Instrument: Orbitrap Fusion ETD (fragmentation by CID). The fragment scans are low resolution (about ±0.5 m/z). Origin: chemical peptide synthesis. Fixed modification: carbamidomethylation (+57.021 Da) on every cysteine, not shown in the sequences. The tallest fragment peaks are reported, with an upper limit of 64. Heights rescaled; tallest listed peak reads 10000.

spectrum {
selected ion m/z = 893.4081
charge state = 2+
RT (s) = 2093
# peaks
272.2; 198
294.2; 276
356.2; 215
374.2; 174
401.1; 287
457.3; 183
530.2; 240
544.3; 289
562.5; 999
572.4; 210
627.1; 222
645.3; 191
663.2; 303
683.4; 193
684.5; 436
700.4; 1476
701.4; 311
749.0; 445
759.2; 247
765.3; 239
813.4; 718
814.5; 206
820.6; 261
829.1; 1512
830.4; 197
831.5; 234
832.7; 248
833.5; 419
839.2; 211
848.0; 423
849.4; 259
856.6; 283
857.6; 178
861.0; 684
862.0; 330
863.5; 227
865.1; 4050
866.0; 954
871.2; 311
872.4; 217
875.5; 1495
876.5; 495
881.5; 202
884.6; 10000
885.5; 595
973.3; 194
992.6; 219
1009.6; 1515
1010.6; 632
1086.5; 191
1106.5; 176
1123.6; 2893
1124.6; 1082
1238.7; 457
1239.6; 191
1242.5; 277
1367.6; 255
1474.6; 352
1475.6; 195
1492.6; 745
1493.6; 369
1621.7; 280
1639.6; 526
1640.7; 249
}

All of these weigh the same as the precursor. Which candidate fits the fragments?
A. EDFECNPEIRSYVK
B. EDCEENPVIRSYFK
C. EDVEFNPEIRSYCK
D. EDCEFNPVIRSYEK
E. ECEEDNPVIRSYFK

E - ECEEDNPVIRSYFK. Looking at matched b and y ions, we get 4 for A, 17 for B, 4 for C, 4 for D and 20 for E.

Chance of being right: 0.99
Annotated peaks: 294.2 (y2) | 401.1 (b3-H2O) | 530.2 (b4-H2O) | 544.3 (y4) | 562.5 (y9(2+)) | 645.3 (b5-H2O) | 663.2 (b5) | 684.5 (y11(2+)) | 700.4 (y5) | 701.4 (y5 M+1) | 749.0 (y12(2+)) | 759.2 (b6-H2O) | 813.4 (y6) | 814.5 (y6 M+1) | 829.1 (y13(2+)) | 884.6 (prec-H2O(2+)) | 973.3 (b8) | 992.6 (y8-NH3) | 1009.6 (y8) | 1010.6 (y8 M+1) | 1086.5 (b9) | 1123.6 (y9) | 1124.6 (y9 M+1) | 1238.7 (y10) | 1239.6 (y10 M+1) | 1242.5 (b10) | 1367.6 (y11) | 1474.6 (b12-H2O) | 1492.6 (b12) | 1493.6 (b12 M+1) | 1621.7 (b13-H2O) | 1639.6 (b13) | 1640.7 (b13 M+1)